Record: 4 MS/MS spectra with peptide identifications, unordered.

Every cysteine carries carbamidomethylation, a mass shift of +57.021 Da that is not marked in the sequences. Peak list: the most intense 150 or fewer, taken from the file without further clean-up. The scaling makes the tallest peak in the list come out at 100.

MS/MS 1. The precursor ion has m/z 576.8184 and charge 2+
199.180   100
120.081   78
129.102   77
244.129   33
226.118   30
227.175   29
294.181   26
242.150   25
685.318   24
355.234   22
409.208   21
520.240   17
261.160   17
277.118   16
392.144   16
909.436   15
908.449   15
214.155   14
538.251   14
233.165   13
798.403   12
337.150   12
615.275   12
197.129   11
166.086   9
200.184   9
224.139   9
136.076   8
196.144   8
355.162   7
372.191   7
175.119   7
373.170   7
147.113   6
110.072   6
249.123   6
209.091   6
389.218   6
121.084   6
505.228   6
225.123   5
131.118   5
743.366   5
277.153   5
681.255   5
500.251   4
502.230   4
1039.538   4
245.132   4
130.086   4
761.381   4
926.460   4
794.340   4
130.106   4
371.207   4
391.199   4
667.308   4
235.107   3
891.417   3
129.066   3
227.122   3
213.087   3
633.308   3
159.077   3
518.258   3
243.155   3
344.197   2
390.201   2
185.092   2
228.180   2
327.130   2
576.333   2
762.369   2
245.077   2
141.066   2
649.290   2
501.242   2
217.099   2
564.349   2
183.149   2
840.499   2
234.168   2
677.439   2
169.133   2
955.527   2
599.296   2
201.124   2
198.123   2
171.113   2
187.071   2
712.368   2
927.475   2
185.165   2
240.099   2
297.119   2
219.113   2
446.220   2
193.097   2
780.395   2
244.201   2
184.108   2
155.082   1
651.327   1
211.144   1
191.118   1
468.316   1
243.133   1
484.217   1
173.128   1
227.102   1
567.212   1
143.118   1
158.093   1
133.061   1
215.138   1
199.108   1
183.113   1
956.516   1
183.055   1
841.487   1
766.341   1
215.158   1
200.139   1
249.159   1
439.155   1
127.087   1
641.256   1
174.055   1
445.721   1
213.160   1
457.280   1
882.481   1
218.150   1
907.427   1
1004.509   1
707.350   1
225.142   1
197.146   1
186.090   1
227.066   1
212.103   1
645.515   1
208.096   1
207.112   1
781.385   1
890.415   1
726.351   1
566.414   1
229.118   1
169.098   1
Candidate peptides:
  LLQLFEDKF, firm
Peak labels:
120.08	imm F
121.08	imm F isotope
166.09	y1
199.18	a2
200.18	a2 isotope
214.16	internal LQ-CO
215.16	internal LQ-CO isotope
227.07	internal ED-H2O
227.18	b2
228.18	b2 isotope
233.17	internal LF-CO
234.17	internal LF-CO isotope
242.15	internal LQ
243.16	internal LQ isotope
244.13	internal DK
245.08	internal ED
245.13	internal DK isotope
249.12	internal FE-CO
261.16	internal LF
277.12	internal FE
277.15	y2-NH3
294.18	y2
355.16	internal EDK-H2O
355.23	b3
372.19	internal LFE-H2O
373.17	internal EDK
389.22	internal QLF
390.20	internal LFE
391.20	y3-H2O
392.14	internal FED
409.21	y3
468.32	b4
505.23	internal LFED
518.26	internal QLFE
520.24	y4-H2O
538.25	y4
667.31	y5-H2O
685.32	y5
780.40	y6-H2O
798.40	y6
908.45	y7-H2O
909.44	y7-NH3
926.46	y7
1039.54	y8

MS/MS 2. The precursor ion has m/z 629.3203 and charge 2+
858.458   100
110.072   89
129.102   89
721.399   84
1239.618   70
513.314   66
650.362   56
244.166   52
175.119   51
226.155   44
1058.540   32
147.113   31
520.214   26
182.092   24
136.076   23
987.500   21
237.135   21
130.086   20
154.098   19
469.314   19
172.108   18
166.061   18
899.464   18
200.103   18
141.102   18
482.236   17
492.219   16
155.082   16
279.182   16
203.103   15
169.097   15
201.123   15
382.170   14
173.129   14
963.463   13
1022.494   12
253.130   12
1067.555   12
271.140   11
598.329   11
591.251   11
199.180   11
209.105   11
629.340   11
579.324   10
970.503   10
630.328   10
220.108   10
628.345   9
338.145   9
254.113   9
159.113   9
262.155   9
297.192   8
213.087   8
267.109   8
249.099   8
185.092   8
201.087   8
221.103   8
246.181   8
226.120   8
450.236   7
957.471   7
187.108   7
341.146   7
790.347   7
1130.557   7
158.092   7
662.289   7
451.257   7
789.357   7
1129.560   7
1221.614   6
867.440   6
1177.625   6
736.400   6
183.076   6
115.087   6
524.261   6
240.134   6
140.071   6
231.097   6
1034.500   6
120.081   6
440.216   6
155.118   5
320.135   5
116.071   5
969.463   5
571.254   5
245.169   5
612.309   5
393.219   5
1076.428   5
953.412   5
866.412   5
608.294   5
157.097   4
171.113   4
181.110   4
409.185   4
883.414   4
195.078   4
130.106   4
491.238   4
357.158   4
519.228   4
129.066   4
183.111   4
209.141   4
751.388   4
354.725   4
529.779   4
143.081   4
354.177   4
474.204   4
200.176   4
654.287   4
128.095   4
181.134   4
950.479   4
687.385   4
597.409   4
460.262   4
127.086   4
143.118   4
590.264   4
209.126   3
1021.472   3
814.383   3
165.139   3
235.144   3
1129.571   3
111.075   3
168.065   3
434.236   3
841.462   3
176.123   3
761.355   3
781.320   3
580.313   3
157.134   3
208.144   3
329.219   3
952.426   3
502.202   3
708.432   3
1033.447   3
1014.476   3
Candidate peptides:
  QAAEHAAQYLR, firm
Peak labels:
110.07	imm H
111.08	imm H isotope
136.08	imm Y
158.09	y1-NH3
172.11	a2
175.12	y1
176.12	y1 isotope
182.09	b2-H2O
183.08	b2-NH3
200.10	b2
253.13	b3-H2O
254.11	b3-NH3
271.14	b3
320.14	internal AEH-H2O
338.15	internal AEH
382.17	b4-H2O
409.19	internal AAEH
434.24	y3-NH3
519.23	b5-H2O
520.21	b5-NH3
579.32	y4
590.26	b6-H2O
591.25	b6-NH3
650.36	y5
662.29	b7-NH3
721.40	y6
789.36	b8-H2O
790.35	b8-NH3
858.46	y7
952.43	b9-H2O
953.41	b9-NH3
987.50	y8
1058.54	y9
1129.57	y10

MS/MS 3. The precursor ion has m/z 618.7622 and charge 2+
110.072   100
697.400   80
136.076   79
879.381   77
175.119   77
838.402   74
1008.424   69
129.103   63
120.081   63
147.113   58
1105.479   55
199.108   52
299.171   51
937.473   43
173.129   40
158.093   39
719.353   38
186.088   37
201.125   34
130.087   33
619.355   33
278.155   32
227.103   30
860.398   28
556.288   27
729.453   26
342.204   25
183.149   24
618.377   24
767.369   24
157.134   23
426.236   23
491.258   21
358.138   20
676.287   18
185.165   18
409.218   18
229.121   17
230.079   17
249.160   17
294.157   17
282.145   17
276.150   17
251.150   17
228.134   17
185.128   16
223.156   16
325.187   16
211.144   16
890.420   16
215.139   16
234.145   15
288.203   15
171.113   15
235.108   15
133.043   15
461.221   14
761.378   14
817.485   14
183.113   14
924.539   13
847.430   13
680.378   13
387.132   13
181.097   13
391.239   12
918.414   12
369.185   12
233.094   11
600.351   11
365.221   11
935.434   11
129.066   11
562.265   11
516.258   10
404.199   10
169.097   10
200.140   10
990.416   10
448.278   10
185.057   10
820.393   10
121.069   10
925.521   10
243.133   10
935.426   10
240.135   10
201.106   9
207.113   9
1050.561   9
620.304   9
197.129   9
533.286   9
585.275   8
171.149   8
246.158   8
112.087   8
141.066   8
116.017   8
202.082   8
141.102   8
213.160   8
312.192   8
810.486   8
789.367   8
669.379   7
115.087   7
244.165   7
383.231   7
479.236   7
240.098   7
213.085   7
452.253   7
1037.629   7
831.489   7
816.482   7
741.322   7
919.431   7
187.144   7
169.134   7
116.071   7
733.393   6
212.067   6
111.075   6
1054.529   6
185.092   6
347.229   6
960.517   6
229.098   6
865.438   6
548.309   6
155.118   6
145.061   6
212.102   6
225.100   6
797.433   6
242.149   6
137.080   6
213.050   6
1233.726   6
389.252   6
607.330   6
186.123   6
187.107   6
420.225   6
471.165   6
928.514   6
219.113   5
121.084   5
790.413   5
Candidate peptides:
  MPECYFYAR, firm
Peak labels:
112.09	imm R-NH3
120.08	imm F
121.08	imm F isotope
133.04	imm C(cam)
136.08	imm Y
137.08	imm Y isotope
158.09	y1-NH3
175.12	y1
201.11	a2
229.10	b2
246.16	y2
387.13	internal PEC
409.22	y3
556.29	y4
719.35	y5
879.38	y6
990.42	y7-H2O
1008.42	y7
1105.48	y8

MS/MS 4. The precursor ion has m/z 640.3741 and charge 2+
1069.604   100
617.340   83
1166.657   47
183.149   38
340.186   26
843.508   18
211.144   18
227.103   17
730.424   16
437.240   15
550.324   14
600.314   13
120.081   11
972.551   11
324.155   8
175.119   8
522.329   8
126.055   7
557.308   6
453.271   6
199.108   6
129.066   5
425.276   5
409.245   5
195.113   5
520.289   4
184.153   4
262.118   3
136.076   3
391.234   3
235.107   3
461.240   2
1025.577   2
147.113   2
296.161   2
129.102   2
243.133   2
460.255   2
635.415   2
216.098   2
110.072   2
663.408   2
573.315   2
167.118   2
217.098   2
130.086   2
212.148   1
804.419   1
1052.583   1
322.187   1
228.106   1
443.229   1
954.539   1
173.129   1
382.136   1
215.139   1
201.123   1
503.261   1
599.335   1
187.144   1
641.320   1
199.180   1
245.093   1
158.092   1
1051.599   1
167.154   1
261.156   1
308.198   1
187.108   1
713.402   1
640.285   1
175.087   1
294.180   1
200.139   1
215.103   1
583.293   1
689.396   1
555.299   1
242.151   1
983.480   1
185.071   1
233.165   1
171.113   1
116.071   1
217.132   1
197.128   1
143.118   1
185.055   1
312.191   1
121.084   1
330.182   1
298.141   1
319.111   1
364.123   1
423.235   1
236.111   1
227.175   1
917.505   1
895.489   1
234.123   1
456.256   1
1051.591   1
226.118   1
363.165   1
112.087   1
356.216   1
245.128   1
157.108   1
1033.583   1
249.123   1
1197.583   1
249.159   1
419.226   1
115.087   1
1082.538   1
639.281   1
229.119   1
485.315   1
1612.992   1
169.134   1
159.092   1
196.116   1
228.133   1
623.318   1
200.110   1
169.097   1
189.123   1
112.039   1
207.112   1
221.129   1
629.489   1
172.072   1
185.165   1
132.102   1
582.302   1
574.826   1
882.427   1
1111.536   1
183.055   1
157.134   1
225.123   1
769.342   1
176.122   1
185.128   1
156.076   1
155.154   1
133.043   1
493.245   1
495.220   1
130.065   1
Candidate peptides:
  LPPELIPPTFR, firm
Peak labels:
112.09	imm R-NH3
120.08	imm F
121.08	imm F isotope
157.11	y1-H2O
158.09	y1-NH3
167.12	internal PP-CO
171.11	internal PT-CO
175.12	y1
176.12	y1 isotope
183.15	a2
184.15	a2 isotope
195.11	internal PP
196.12	internal PP isotope
199.11	internal PT
199.18	internal LI-CO
200.11	internal PT isotope
211.14	b2
212.15	b2 isotope
215.14	internal EL-CO
221.13	internal TF-CO
225.12	internal EL-H2O
227.10	internal PE
227.18	internal LI
228.11	internal PE isotope
243.13	internal EL
249.12	internal TF
296.16	internal PPT
308.20	b3
322.19	y2
324.16	internal PPE
340.19	internal PEL
356.22	internal ELI
409.25	a4
419.23	b4-H2O
423.24	y3
437.24	b4
443.23	internal PPTF
453.27	internal PELI
503.26	y4-NH3
520.29	y4
522.33	a5
550.32	b5
574.83	y10-H2O++
599.34	y5-H2O
600.31	y5-NH3
617.34	y5
635.42	a6
663.41	b6
713.40	y6-NH3
730.42	y6
843.51	y7
954.54	y8-H2O
972.55	y8
1051.59	y9-H2O
1052.58	y9-NH3
1069.60	y9
1166.66	y10

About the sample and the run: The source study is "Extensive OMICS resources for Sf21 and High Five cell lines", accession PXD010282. Species listed for the study: Spodoptera frugiperda and Trichoplusia ni. Protease for the digest: trypsin. The peak lists were processed by MaxQuant, which moves fragments of known charge to their 1+ m/z.